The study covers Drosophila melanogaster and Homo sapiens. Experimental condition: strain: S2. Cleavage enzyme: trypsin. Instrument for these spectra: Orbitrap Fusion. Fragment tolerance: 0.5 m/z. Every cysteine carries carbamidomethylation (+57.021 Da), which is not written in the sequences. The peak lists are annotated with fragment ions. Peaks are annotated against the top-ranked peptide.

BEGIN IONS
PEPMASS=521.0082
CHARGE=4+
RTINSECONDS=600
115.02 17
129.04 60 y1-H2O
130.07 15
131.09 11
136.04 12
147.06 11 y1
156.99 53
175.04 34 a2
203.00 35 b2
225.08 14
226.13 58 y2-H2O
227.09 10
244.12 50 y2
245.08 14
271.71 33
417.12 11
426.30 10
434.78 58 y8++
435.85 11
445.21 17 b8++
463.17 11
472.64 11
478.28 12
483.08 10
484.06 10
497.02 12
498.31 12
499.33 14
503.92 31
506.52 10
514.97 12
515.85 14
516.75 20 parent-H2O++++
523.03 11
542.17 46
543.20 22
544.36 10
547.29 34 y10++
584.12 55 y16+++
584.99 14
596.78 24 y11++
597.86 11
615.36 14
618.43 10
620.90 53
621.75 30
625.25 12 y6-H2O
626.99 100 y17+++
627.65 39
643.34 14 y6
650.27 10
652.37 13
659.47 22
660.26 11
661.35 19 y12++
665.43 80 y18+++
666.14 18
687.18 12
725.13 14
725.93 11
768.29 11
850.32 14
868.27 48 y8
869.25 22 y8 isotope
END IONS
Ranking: {"SDEGNEKEVPKPQEQAAPK": 0.99}
Chemical formula: C87H141N25O34 | Monoisotopic mass: 2080.0073 Da | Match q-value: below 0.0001